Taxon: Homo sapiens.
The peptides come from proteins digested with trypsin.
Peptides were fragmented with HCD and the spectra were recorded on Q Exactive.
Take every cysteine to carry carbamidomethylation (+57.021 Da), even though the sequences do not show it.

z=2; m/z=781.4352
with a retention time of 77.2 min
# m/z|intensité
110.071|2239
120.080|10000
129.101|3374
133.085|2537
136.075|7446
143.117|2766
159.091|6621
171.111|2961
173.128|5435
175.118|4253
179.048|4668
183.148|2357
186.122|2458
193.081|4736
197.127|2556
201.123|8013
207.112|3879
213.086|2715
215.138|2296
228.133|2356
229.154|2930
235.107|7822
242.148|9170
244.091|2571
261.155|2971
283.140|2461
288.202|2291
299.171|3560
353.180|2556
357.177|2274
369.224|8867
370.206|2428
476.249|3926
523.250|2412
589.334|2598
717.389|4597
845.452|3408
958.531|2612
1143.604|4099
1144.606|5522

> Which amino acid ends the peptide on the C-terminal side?
Residue: serine (S).

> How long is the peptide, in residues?
It contains 14 residues.

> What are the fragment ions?
136.08 immonium Y
193.08 y2
207.11 a2
235.11 b2
299.17 internal IQG
370.21 internal QLQ
476.25 b4
589.33 b5
717.39 b6
845.45 b7
958.53 b8
1143.60 b10
1144.61 b10 isotope

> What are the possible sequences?
YALQLQQIQGLISS [99%]